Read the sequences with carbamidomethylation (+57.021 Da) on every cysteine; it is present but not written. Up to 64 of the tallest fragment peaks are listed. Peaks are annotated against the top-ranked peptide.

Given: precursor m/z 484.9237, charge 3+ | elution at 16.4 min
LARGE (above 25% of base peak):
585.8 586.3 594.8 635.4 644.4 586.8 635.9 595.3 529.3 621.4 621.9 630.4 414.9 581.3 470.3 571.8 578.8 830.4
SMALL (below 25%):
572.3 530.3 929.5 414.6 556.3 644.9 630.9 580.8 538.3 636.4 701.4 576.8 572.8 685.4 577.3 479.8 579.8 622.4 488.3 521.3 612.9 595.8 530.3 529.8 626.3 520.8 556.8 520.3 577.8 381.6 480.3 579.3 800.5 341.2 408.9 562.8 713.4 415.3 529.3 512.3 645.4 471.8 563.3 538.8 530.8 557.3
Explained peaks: 488.3 b4, 538.3 b9^2, 594.8 b10^2, 644.4 b11^2, 341.2 b3-H2O, 470.3 b4-H2O
Call: ETKESKKEDLVF, 0.99
Modified residues: none
Error: -1.0 ppm
Matched intensity: 13%
Cleavages seen: 4 of 11
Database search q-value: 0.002
Precursor neutral mass: 1451.749 Da

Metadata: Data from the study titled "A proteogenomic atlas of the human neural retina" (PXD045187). Material from Homo sapiens was analysed. Enzyme: chymotrypsin. Measurements were performed with timsTOF Pro 2 as the instrument. Fragments were measured at unit resolution, so match them within 0.5 m/z.